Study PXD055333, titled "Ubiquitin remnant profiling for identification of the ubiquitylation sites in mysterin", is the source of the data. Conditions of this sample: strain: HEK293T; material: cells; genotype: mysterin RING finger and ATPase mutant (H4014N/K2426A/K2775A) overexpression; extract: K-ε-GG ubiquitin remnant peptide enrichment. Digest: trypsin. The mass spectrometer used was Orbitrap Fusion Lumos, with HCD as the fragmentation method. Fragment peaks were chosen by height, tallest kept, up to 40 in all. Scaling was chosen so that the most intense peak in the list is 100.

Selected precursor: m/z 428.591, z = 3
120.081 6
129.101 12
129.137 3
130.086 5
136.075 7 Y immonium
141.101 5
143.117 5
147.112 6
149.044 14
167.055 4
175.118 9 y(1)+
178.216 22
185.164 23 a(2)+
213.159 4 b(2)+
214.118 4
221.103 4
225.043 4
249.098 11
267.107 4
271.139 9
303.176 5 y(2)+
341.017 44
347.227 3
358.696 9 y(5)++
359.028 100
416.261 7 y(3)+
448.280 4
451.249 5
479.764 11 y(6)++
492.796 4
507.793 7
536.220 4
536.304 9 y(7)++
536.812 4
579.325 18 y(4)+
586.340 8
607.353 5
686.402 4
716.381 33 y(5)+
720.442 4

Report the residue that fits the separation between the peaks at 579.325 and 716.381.
Subtraction gives 137.056, which matches the residue mass of histidine (H) (137.059).

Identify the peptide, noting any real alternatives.
1) LVLK[+114.0429]HYLQR, probability 99%

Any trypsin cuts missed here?
There are none.